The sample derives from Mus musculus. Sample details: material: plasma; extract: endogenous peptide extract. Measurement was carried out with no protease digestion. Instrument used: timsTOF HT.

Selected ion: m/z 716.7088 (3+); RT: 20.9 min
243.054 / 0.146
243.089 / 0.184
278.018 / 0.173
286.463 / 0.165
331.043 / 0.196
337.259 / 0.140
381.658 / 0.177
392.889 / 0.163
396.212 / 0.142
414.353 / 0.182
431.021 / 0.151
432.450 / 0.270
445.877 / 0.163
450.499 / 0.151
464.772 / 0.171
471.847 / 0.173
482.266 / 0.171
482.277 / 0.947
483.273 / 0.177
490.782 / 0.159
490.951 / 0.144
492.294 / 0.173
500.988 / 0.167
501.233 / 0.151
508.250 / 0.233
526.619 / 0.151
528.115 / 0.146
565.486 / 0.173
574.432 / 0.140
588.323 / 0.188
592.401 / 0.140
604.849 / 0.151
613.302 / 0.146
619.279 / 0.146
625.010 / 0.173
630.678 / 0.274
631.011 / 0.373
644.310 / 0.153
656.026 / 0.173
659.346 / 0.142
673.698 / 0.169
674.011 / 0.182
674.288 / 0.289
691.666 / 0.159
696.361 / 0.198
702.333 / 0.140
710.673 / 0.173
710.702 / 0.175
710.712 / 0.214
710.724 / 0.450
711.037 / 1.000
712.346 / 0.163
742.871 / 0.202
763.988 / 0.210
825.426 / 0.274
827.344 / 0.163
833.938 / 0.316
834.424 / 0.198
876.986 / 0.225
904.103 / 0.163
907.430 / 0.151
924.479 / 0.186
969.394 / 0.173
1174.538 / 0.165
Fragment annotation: 482.277 -> y4 | 696.361 -> y6 +VD | 490.782 -> y9^2+ +GKV | 876.986 -> y16^2+ | 673.698 -> y18^3+ +EH | 613.302 -> b11^2+ | 833.938 -> b15^2+ | 482.266 -> y9-NH3^2+ | 604.849 -> y11-H2O^2+ | 825.426 -> b15-NH3^2+ | 924.479 -> b17-NH3^2+ | 710.702 -> parent-H2O^3+ | 711.037 -> parent-NH3^3+
Ranked matches:
1. EEHTQSPIFVGKVVDPTHK [good]
Mods: none; Molecular formula: C96H150N26O30; Mass error: +1.6 ppm; Explained intensity: 31%; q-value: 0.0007; Residues the ladder does not order: E2-H3, T4-V10, K12-V13, V14-D15, P16-K19